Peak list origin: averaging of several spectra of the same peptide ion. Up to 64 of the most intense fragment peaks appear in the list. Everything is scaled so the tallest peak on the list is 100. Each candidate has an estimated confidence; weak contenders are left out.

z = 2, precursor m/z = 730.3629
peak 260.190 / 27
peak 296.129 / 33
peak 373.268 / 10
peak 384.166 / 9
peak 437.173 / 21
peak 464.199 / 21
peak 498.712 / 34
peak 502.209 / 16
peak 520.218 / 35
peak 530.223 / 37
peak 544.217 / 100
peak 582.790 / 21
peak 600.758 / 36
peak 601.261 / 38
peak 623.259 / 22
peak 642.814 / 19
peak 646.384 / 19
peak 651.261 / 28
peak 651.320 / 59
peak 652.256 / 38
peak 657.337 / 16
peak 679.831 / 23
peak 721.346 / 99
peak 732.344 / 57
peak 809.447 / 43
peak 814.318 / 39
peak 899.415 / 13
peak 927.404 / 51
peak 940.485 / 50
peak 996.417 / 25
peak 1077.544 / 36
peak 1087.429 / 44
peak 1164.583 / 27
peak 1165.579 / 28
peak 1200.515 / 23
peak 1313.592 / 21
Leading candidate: TGHSHMYLC[+57.0215]ILK
How sure: confident
Molecular formula: C64H102N18O17S2; Calculated mass: 1458.7112 Da; Intensity explained: 81%; Bonds covered: 11 of 11; Stretches of unproven order: none
Peaks accounted for:
260.19: y2
296.13: b3
437.17: internal-YLC[+57.0215]
464.20: b8++
502.21: b5-H2O
520.22: b5
544.22: b9++
582.79: y9++
600.76: b10++
601.26: b10++ isotope
623.26: a6
642.81: y10-NH3++
646.38: y5
651.26: b6
651.32: y10++
679.83: y11++
721.35: precursor-H2O++
809.45: y6
814.32: b7
899.42: a8
927.40: b8
940.49: y7
1077.54: y8
1087.43: b9
1164.58: y9
1165.58: y9 isotope
1200.52: b10
1313.59: b11

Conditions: Taxonomy: Zea mays. Precursors were fragmented using CID.